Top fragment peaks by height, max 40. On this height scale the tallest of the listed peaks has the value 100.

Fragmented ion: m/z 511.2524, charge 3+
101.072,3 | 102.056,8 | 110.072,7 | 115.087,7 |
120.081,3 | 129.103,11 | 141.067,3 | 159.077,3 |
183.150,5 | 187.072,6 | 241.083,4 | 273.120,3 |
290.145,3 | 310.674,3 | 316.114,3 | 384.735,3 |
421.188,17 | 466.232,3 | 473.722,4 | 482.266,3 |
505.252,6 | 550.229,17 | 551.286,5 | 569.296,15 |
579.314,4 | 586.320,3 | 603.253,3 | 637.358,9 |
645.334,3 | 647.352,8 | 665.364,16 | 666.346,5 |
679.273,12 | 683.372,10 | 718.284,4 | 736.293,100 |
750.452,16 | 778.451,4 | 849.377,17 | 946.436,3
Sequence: QEKLSPLGEEMRD
Estimated confidence: 99%
Elemental formula: C63H106N18O24S; Error: +0.4 ppm; Bond coverage: 7 of 12; Protein: Apolipoprotein A-I (APOA1, P02647); Position in protein: 162-174; Organism: Homo sapiens
Marked peaks:
101.072,3 "a1" | 102.056,8 "Imm-E" | 110.072,7 "none" | 115.087,7 "none" |
120.081,3 "none" | 129.103,11 "none" | 141.067,3 "none" | 159.077,3 "int GE-CO" |
183.150,5 "none" | 187.072,6 "int GE" | 241.083,4 "b2-NH3" | 273.120,3 "y2-NH3" |
290.145,3 "y2" | 310.674,3 "none" | 316.114,3 "int GEE" | 384.735,3 "none" |
421.188,17 "y3" | 466.232,3 "none" | 473.722,4 "y8 2+" | 482.266,3 "b4-NH3" |
505.252,6 "precursor-H2O 3+" | 550.229,17 "y4" | 551.286,5 "none" | 569.296,15 "b5-NH3" |
579.314,4 "none" | 586.320,3 "b5" | 603.253,3 "none" | 637.358,9 "none" |
645.334,3 "none" | 647.352,8 "none" | 665.364,16 "b6-H2O" | 666.346,5 "b6-NH3" |
679.273,12 "y5" | 683.372,10 "b6" | 718.284,4 "y6-H2O" | 736.293,100 "y6" |
750.452,16 "none" | 778.451,4 "b7-H2O" | 849.377,17 "y7" | 946.436,3 "y8"

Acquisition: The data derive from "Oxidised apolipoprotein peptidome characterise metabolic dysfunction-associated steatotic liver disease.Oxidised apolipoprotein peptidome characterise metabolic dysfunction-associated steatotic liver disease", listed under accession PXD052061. The biological source of the sample is Homo sapiens. Measurement was carried out with no protease digestion. The data come from Q Exactive.